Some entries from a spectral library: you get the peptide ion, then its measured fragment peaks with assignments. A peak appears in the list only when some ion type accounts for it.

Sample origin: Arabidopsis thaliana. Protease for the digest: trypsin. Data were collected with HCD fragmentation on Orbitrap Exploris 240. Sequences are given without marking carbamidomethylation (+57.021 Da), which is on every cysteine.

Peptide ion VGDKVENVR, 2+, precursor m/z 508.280
m/z:129.103 I:999 annotation:a2
m/z:157.098 I:160 annotation:b2
m/z:175.120 I:393 annotation:y1
m/z:244.130 I:144 annotation:a3
m/z:272.124 I:125 annotation:b3
m/z:372.722 I:300 annotation:y6^2+
m/z:388.232 I:140 annotation:y3
m/z:458.748 I:575 annotation:y8^2+
m/z:499.281 I:291 annotation:b5
m/z:517.274 I:633 annotation:y4
m/z:616.345 I:938 annotation:y5
m/z:744.443 I:178 annotation:y6
m/z:859.452 I:143 annotation:y7
m/z:916.492 I:230 annotation:y8
Confidence in the match: 99%

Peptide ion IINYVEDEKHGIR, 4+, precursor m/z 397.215
m/z:110.071 I:248 annotation:imm H
m/z:136.076 I:999 annotation:imm Y
m/z:175.119 I:348 annotation:y1
m/z:199.182 I:193 annotation:a2
m/z:227.177 I:92 annotation:b2
m/z:341.219 I:114 annotation:b3
m/z:345.225 I:195 annotation:y3
m/z:482.285 I:212 annotation:y4
m/z:492.249 I:140 annotation:y8^2+
m/z:854.456 I:106 annotation:y7
Confidence in the match: 99%

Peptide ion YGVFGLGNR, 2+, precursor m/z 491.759
m/z:120.081 I:999 annotation:imm F
m/z:136.076 I:813 annotation:imm Y
m/z:143.119 I:116 annotation:GL-28 internal
m/z:171.113 I:69 annotation:GL internal
m/z:175.120 I:297 annotation:y1
m/z:221.093 I:417 annotation:b2
m/z:320.160 I:91 annotation:b3
m/z:346.185 I:103 annotation:y3
m/z:516.289 I:433 annotation:y5
m/z:663.357 I:614 annotation:y6
m/z:762.424 I:67 annotation:y7
m/z:819.448 I:195 annotation:y8
Confidence in the match: 99%

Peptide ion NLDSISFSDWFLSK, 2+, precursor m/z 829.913
m/z:120.081 I:470 annotation:imm F
m/z:129.103 I:173 annotation:y1-18
m/z:147.113 I:156 annotation:y1
m/z:159.093 I:169 annotation:imm W
m/z:173.129 I:143 annotation:SI-28 internal
m/z:183.114 I:176 annotation:SI-18 internal
m/z:200.140 I:999 annotation:a2
m/z:201.124 I:138 annotation:SI internal
m/z:211.109 I:108 annotation:b2-17
m/z:228.136 I:544 annotation:b2
m/z:234.147 I:204 annotation:y2
m/z:343.163 I:116 annotation:b3
m/z:412.183 I:188 annotation:b4-18
m/z:494.298 I:146 annotation:y4
m/z:680.380 I:143 annotation:y5
m/z:882.440 I:128 annotation:y7
m/z:1029.505 I:143 annotation:y8
m/z:1116.540 I:452 annotation:y9
m/z:1431.691 I:184 annotation:y12
Confidence in the match: 99%

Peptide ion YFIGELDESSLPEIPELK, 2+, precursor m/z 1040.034
m/z:120.081 I:328 annotation:imm F
m/z:129.102 I:173 annotation:y1-18
m/z:136.076 I:509 annotation:imm Y
m/z:147.113 I:154 annotation:y1
m/z:183.150 I:270 annotation:LP-28 internal
m/z:211.144 I:289 annotation:LP internal
m/z:215.140 I:375 annotation:EL-28 internal
m/z:227.104 I:186 annotation:PE internal
m/z:243.135 I:440 annotation:EL internal
m/z:260.197 I:267 annotation:y2
m/z:283.145 I:459 annotation:a2
m/z:300.158 I:164 annotation:IGE internal
m/z:311.139 I:572 annotation:b2
m/z:340.189 I:202 annotation:LPE internal
m/z:486.294 I:999 annotation:y4
m/z:599.378 I:139 annotation:y5
m/z:825.478 I:597 annotation:y7
m/z:1112.622 I:155 annotation:y10
m/z:1356.687 I:226 annotation:y12
m/z:1655.845 I:388 annotation:y15
m/z:1768.937 I:155 annotation:y16
Confidence in the match: 99%